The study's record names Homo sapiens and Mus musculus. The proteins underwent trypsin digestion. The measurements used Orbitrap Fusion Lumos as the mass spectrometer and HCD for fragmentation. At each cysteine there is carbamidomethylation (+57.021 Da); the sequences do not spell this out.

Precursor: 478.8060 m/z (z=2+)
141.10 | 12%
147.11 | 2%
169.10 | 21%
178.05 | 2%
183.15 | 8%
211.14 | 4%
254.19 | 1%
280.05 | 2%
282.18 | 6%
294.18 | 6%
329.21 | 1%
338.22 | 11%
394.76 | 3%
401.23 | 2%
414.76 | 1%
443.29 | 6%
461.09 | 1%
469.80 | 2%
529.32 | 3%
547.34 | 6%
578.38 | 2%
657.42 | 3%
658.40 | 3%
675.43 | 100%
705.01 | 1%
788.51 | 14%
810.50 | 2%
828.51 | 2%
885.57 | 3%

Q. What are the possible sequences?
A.
#1 APIPFRKK	99%

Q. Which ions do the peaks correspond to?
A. y5 = 675.43, b2 = 169.10, y6 = 788.51, a2 = 141.10, y5 2+ = 338.22, int. PI-CO = 183.15, b3 = 282.18, y7 2+ = 443.29, int. PI = 211.14, y6 2+ = 394.76, y5-NH3 = 658.40, int. PFRK = 529.32, y7 = 885.57, y4 = 578.38, y1 = 147.11, b7 = 810.50, prec-H2O 2+ = 469.80, int. PFR = 401.23, a3 = 254.19

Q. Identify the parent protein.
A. GTPase-activating protein and VPS9 domain-containing protein 1 (GAPVD1, Q14C86, Homo sapiens), residues 989 to 996; the same sequence is also encoded elsewhere (other genes: 1).

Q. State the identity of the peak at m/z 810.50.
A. Peak at m/z 810.50, assigned b7: the first 7 residues (APIPFRK), charge 1+.

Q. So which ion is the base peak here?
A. m/z 675.43 is y5: the last 5 residues (PFRKK), charge 1+.

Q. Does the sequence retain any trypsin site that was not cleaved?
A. Cleavage did not occur after R6 and K7; the total is 2.